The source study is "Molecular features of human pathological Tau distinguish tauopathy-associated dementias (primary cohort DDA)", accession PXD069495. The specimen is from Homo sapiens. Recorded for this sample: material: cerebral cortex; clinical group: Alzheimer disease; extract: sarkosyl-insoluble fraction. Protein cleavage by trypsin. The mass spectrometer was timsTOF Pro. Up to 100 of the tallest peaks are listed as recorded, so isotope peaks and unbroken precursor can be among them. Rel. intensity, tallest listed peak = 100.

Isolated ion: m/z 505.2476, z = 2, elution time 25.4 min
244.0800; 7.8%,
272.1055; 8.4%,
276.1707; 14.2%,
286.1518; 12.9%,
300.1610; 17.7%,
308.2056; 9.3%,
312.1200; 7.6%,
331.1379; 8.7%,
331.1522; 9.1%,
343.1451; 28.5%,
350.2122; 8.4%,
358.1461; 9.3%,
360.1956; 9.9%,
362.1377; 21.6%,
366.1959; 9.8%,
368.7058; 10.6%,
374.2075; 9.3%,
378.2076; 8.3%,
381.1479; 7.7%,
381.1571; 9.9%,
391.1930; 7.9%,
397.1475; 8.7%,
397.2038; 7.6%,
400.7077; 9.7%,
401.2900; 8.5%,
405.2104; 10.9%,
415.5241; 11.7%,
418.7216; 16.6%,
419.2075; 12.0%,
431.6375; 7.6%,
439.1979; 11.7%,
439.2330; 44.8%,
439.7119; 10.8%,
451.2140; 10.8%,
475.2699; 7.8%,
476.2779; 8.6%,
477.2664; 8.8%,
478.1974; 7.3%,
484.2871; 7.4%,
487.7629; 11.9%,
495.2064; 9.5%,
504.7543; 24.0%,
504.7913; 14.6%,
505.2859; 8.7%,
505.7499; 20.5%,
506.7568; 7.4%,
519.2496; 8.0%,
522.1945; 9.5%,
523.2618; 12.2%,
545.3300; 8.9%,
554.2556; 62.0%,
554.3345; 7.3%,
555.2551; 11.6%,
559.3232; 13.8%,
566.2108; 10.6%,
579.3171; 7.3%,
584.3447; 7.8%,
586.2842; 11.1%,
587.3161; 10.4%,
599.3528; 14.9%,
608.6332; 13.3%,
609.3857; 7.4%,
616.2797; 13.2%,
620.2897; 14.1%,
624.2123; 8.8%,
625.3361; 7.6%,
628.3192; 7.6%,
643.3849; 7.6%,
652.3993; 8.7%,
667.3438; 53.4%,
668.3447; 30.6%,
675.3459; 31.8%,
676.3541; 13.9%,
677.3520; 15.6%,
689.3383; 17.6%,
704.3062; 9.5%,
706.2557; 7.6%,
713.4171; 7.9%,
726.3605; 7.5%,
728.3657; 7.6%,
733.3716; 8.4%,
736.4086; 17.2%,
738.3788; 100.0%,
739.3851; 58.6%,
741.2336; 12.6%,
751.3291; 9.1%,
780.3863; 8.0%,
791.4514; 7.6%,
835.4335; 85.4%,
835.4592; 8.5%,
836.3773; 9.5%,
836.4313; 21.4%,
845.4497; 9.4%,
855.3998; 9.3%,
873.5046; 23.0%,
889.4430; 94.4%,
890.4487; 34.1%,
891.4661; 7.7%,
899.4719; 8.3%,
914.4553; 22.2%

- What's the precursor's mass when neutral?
  A neutral mass of 1008.481 Da follows from (m/z − 1.00728) × 2.

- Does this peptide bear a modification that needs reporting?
  Affirmative: propionamide on C1.

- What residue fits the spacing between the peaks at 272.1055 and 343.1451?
  That is a gap of 71.0396, so it matches alanine (A) (residue mass 71.0371).

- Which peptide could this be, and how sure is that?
  - C[Propionamide]PAIDYTR, probability 0.99

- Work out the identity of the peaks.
  276.1707 y2, 439.2330 y3, 554.2556 y4, 667.3438 y5, 738.3788 y6, 835.4335 y7, 272.1055 b2, 343.1451 b3, 555.2551 y4 M+1, 668.3447 y5 M+1, 739.3851 y6 M+1, 836.4313 y7 M+1

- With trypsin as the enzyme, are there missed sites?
  None present.

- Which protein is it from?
  MOB-like protein phocein (MOB4, Q9Y3A3), residues 119 to 126.

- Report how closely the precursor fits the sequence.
  The m/z should be 505.2422 in theory, so the error is +10.7 ppm.

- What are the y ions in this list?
  y2, y3, y4, y5, y6 and y7.